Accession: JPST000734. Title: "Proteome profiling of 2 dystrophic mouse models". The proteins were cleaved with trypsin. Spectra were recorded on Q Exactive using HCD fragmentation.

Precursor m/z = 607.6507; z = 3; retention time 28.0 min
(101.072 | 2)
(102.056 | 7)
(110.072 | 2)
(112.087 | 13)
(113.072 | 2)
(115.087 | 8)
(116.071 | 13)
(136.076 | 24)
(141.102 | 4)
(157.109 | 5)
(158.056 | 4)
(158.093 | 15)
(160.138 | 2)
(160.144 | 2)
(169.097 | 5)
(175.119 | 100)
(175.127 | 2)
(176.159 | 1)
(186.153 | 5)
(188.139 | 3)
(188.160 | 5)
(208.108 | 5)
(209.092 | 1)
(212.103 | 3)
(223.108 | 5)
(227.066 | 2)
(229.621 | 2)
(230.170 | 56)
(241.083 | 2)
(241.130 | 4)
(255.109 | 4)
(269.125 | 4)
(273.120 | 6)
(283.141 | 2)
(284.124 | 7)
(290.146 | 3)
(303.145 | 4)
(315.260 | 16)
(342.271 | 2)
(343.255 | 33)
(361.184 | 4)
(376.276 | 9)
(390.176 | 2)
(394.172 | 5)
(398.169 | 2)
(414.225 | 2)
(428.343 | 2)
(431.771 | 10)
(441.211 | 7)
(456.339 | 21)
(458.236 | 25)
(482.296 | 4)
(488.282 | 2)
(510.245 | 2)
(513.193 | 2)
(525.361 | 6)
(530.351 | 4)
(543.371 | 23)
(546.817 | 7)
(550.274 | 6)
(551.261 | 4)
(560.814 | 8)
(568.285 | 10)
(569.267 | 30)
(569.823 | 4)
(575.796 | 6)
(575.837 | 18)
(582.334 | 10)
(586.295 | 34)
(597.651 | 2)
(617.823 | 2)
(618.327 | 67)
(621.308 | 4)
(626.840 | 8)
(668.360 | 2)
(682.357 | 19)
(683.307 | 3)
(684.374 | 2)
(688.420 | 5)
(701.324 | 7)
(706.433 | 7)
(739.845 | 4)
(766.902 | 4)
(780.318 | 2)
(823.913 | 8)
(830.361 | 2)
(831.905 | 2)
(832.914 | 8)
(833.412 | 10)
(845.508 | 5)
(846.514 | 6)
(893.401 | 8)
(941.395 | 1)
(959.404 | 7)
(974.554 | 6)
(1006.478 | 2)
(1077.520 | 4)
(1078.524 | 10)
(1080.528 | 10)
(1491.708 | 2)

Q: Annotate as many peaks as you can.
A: {"y1": 175.119, "y2": 290.146, "y3": 361.184, "y4": 458.236, "y4^2": 229.621, "y5": 586.295, "y6": 701.324, "y7": 830.361, "y8": 959.404, "y11^2": 683.307, "y12^2": 739.845, "b1": 343.255, "b2": 456.339, "b3": 543.371, "b4": 706.433, "b5^2": 431.771, "b7^2": 560.814, "b8^2": 618.327, "b9^2": 682.357, "b12^2": 823.913, "y1-18": 157.109, "y1-17": 158.093, "y2-17": 273.120, "y4-17": 441.211, "y5-18": 568.285, "y5-17": 569.267, "y8-18": 941.395, "b3-18": 525.361, "b4-18": 688.420, "b5-17": 845.508, "b6-17": 974.554, "a1": 315.260, "a2": 428.343, "int(PA-28)": 141.102, "int(PA)": 169.097, "int(PAD)": 284.124, "immonium Q": 101.072, "immonium E": 102.056, "immonium R-17": 112.087, "immonium Y": 136.076, "whole tag": 230.170}

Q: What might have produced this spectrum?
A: [+229.1629]-IISYREEDQPADR - 99%